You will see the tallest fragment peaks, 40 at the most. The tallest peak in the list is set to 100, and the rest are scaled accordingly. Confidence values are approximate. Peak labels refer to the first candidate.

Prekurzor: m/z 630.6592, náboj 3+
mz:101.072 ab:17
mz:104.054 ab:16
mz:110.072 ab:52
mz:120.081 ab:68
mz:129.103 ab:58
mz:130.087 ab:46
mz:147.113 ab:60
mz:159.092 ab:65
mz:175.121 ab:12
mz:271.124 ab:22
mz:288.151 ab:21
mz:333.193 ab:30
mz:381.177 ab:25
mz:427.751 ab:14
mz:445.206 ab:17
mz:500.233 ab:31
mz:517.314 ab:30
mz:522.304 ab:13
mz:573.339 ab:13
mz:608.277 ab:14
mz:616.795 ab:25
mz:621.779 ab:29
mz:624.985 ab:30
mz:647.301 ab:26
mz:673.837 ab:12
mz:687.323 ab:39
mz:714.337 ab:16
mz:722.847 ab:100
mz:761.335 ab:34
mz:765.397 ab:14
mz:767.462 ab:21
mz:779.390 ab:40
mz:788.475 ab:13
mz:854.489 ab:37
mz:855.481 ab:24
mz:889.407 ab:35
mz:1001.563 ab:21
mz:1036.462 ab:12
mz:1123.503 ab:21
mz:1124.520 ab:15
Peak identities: 101.072 (imm Q) | 104.054 (imm M) | 110.072 (imm H) | 120.081 (imm F) | 129.103 (y1-H2O) | 130.087 (y1-NH3) | 147.113 (y1) | 159.092 (imm W) | 271.124 (b2-NH3) | 288.151 (b2) | 333.193 (y2) | 381.177 (b6^2) | 427.751 (y7^2) | 445.206 (b7^2) | 500.233 (b4) | 517.314 (y4) | 621.779 (b10-H2O^2) | 624.985 (parent-NH3^3) | 647.301 (b5) | 687.323 (b11^2) | 714.337 (b12-NH3^2) | 722.847 (b12^2) | 761.335 (b6) | 767.462 (y6) | 779.390 (b13^2) | 854.489 (y7) | 889.407 (b7) | 1001.563 (y8) | 1036.462 (b8) | 1123.503 (b9)
Putative IDs:
- MRPDFNQFSHIALWK, 99%
Mods: none | Chemical formula: C88H128N24O21S | Error: +8.0 ppm | Matched intensity: 87% | Backbone bonds with an ion: 11 of 14 | Protein: Pilus assembly protein PilZ (C3Y92_00030, A0A4P6HG45) | Protein positions: 137-151 | Order not fixed by the main ion series: M1-R2, P3-D4, H10-I11

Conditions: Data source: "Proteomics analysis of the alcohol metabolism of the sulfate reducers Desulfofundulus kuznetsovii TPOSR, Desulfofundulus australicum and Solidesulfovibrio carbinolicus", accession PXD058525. Proteins were digested with trypsin. Fragment spectra were generated by HCD and measured on Orbitrap Exploris 480.